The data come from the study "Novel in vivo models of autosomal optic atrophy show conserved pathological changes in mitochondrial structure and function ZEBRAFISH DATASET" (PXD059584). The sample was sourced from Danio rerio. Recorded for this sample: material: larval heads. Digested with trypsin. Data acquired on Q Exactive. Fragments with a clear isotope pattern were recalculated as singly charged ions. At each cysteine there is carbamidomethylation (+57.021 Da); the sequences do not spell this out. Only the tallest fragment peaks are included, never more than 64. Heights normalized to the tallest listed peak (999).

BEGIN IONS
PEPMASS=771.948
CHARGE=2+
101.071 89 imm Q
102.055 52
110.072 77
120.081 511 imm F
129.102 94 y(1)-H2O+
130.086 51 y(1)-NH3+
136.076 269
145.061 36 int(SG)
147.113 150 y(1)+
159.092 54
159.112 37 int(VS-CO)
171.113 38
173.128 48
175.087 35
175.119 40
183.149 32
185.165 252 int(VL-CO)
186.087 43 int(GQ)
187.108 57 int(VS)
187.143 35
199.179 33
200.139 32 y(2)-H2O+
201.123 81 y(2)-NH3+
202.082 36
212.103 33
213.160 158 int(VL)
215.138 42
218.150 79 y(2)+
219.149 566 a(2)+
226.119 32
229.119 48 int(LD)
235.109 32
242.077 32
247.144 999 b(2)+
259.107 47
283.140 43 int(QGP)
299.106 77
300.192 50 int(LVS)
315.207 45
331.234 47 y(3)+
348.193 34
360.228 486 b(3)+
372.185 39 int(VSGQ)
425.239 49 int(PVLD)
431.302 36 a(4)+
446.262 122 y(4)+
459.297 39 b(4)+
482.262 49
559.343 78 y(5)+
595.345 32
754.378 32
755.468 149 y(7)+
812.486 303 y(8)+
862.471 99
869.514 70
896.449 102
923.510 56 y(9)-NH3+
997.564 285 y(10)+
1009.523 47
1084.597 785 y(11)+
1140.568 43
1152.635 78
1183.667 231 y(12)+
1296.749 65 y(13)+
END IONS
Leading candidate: FVLVSGQGPVLDIAK [0.99]
Chemical formula: C72H119N17O20; Calculated mass: 1541.8817 Da; Cleavages seen: 11 of 14; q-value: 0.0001; Protein: Haloacid dehalogenase-like hydrolase domain-containing 5 (zgc:77375, Q6P0Z8); Residues: 118-132; Species: Danio rerio; Observed mass: 1541.881 Da; Residues the ladder does not order: F1-V2, G6-Q7, P9-V10